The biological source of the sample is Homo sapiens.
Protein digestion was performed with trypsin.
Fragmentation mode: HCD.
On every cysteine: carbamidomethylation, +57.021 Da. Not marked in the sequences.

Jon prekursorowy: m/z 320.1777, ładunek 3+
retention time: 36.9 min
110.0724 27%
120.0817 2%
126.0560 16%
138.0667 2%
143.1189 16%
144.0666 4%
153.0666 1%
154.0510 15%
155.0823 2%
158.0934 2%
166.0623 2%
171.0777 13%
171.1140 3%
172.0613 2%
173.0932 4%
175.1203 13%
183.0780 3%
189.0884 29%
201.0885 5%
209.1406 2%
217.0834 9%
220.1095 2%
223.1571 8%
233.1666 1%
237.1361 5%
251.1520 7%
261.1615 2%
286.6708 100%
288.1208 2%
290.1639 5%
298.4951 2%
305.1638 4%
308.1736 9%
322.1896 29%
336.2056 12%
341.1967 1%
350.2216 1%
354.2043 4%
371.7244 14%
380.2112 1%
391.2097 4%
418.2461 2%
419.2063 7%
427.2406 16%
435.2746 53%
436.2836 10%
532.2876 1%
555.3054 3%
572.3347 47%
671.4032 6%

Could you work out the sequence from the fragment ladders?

The precursor has m/z 320.1777 and charge 3+, which gives a neutral mass of 957.511 Da.

y ladder from the C-terminus, baseline water + proton = 19.018:
y1 175.1203: +156.1025 = R
y2 322.1896: +147.0693 = F
y3 435.2746: +113.0850 = L/I
y4 572.3347: +137.0601 = H
y5 671.4032: +99.0685 = V
Taking the last y ion from MH+ leaves 287.12 = a mass that would fit T + W

b series from the N-terminal end, starting value H+ (1.007):
b2 217.0834: +216.0761 = a mass that would fit D + T, or E + S
b3 288.1208: +71.0374 = A

That gives [gap 216.0761]AVHLFR; these steps do not settle the rest. Each L may be isoleucine.

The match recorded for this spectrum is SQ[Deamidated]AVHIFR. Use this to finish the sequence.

216.0761 = SQ[Deamidated] (calculated 216.075)
The peptide's calculated mass is 957.503 Da.

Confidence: 99%
Labelled peaks: y1 = 175.1203; y2 = 322.1896; y3 = 435.2746; y4 = 572.3347; y4++ = 286.6708; y5 = 671.4032; y5++ = 336.2056; y6++ = 371.7244; b2 = 217.0834; b3 = 288.1208; y1-NH3 = 158.0934; y2-NH3 = 305.1638; y3-NH3 = 418.2461; y4-NH3 = 555.3054; a2 = 189.0884; int(AV-CO) = 143.1189; int(AV) = 171.1140; int(Q[Deamidated]A-CO) = 173.0932; int(Q[Deamidated]A) = 201.0885; int(VH-CO) = 209.1406; int(HI-CO) = 223.1571; int(IF-CO) = 233.1666; int(VH) = 237.1361; int(HI) = 251.1520; int(IF) = 261.1615; int(AVH) = 308.1736; int(VHI) = 350.2216; Imm-H = 110.0724; Imm-F = 120.0817